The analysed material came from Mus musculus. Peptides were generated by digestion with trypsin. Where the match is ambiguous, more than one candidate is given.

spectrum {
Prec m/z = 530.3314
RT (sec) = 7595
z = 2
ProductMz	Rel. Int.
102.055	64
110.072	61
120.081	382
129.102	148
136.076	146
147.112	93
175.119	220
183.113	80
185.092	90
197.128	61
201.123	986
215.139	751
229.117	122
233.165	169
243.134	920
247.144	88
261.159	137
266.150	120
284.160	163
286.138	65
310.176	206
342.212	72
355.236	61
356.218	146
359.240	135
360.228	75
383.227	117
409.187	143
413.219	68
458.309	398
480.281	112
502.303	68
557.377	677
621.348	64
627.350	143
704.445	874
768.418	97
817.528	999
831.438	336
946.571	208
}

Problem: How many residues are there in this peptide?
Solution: It contains 9 residues.

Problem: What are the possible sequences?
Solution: LELFVVLAR, probability 0.99

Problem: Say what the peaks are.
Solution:
mz,ion
175.12,y1
359.24,y3
458.31,y4
557.38,y5
704.45,y6
817.53,y7
946.57,y8
243.13,b2
356.22,b3
342.21,y3-17
215.14,a2
233.17,int LF-28
247.14,int FV
261.16,int LF
360.23,int LFV
102.06,imm. E
120.08,imm. F

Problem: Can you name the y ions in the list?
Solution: y1, y3, y4, y5, y6, y7 and y8.

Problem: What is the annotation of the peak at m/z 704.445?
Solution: m/z 704.445 = y6; the last 6 residues (FVVLAR), charge 1+.

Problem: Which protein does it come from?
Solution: Steroid 21-hydroxylase (Cyp21, P03940), residues 428 to 436; it is shared, with other genes numbering 1.

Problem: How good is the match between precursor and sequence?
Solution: The m/z should be 530.3317 in theory, so the error is -0.5 ppm.